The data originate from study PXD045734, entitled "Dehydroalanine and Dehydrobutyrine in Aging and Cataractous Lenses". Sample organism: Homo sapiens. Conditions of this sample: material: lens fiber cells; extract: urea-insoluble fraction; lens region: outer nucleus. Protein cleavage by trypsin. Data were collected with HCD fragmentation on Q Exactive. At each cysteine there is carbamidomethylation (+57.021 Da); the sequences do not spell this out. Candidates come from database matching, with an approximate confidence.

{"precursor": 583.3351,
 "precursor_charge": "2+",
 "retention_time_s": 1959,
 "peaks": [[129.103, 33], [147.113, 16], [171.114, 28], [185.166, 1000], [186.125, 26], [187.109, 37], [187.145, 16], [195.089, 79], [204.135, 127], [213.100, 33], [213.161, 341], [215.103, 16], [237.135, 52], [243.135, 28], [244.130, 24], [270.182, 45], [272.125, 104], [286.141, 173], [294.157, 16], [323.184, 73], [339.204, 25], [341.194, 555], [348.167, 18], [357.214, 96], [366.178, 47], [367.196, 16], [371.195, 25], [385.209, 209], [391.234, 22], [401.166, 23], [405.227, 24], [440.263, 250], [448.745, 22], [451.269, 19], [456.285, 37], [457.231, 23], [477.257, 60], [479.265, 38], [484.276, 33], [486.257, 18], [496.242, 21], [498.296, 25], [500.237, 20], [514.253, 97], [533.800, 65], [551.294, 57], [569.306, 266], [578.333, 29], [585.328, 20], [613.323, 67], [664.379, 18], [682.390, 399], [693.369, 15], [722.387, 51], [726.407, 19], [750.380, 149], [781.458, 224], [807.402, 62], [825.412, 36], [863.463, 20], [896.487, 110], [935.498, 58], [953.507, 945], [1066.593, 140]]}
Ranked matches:
1) VLGDVIEVHGK | very high, 99%
Monoisotopic mass: 1164.6503 Da; Explained intensity: 88%; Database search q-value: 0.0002; Protein match: Alpha-crystallin B chain (CRYAB, P02511); Species: Homo sapiens; Measured neutral mass: 1164.656 Da; Order not fixed by the main ion series: none
Ions assigned:
m/z 147.11: y1 +K
m/z 204.14: y2 +G
m/z 341.19: y3 +H
m/z 440.26: y4 +V
m/z 569.31: y5 +E
m/z 682.39: y6 +I
m/z 781.46: y7 +V
m/z 391.23: y7++
m/z 896.49: y8 +D
m/z 448.75: y8++
m/z 953.51: y9 +G
m/z 477.26: y9++
m/z 1066.59: y10 +L
m/z 533.80: y10++
m/z 213.16: b2 +VL
m/z 270.18: b3 +G
m/z 385.21: b4 +D
m/z 484.28: b5 +V
m/z 726.41: b7 +IE
m/z 129.10: y1-H2O
m/z 186.13: y2-H2O
m/z 187.11: y2-NH3
m/z 323.18: y3-H2O
m/z 551.29: y5-H2O
m/z 664.38: y6-H2O
m/z 935.50: y9-H2O
m/z 367.20: b4-H2O
m/z 185.17: a2
m/z 357.21: a4
m/z 456.29: a5
m/z 171.11: LG internal
m/z 195.09: HG internal
m/z 215.10: DV internal
m/z 237.14: VH internal
m/z 243.14: IE internal
m/z 272.13: GDV internal
m/z 286.14: LGD internal
m/z 294.16: VHG internal
m/z 348.17: EVH-H2O internal
m/z 366.18: EVH internal
m/z 457.23: DVIE internal
m/z 479.27: IEVH internal